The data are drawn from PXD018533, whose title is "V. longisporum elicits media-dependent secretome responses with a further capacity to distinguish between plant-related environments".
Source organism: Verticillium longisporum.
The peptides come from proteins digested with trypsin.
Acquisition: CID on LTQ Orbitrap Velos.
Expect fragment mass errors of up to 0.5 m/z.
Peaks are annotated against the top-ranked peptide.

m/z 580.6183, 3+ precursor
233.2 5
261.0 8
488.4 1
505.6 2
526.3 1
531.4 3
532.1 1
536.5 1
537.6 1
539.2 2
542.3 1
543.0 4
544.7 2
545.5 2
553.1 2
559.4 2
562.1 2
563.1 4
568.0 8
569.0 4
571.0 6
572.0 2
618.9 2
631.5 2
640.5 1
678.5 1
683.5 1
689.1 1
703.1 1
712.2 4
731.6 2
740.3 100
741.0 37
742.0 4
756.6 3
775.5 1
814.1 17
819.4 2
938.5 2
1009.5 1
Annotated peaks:
233.2 → a2
261.0 → b2
543.0 → y15^3
712.2 → y13^2
740.3 → y14^2
814.1 → y15^2
Best candidate: LFGGEAGVAYDVNYHK
Reliability: 0.99
Modified residues: none | Formula: C80H114N20O24 | Theoretical neutral mass: 1738.8315 Da | Precursor error: +0.9 ppm | Cleavages seen: 3 of 15 | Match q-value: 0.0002 | Observed mass: 1738.833 Da